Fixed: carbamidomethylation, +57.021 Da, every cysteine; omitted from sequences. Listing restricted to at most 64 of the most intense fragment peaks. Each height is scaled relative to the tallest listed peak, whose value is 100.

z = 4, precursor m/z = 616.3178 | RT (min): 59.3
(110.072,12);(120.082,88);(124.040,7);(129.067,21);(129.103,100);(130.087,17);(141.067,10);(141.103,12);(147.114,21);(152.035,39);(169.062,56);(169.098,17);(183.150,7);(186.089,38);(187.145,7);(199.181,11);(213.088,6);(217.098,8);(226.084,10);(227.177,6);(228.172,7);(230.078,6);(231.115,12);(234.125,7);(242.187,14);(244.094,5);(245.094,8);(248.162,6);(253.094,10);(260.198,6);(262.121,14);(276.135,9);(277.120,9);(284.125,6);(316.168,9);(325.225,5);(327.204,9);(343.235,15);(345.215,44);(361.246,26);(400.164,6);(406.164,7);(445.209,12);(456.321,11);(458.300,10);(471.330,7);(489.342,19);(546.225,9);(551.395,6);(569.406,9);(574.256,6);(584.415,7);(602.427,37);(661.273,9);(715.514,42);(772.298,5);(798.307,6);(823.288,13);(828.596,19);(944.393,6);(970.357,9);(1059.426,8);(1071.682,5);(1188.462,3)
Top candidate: GQFNFDHPDAFDNELILKTLK, fairly high, 90%
Modifications: none; Elemental formula: C113H168N28O34; Error: +5.8 ppm; Bonds covered: 9 of 20; Protein match: Uridine-cytidine kinase 2 (UCK2, Q9BZX2); Precursor neutral mass: 2461.242 Da; Residues the ladder does not order: G1-Q2, F3-D12, N13-E14
Fragment annotation:
129.103: y1-H2O
120.082: imm F
169.062: b2-NH3
715.514: y6
186.089: b2
602.427: y5
361.246: y3
147.114: y1
828.596: y7
489.342: y4
130.087: y1-NH3
343.235: y3-H2O
242.187: y2-H2O
262.121: internal FN
110.072: imm H
199.181: internal LI-CO
456.321: internal ILKT
226.084: internal NE-H2O
253.094: internal DH
276.135: internal QF
546.225: internal PDAFD
584.415: y5-H2O
234.125: internal FN-CO
471.330: y4-H2O
260.198: y2
400.164: internal FDH
213.088: internal PD
284.125: internal PDA
227.177: internal LI
230.078: internal DN
244.094: internal NE
1071.682: y9

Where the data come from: Sample species: Homo sapiens. The protein sample was treated with trypsin for digestion. For these spectra the fragmentation method was HCD.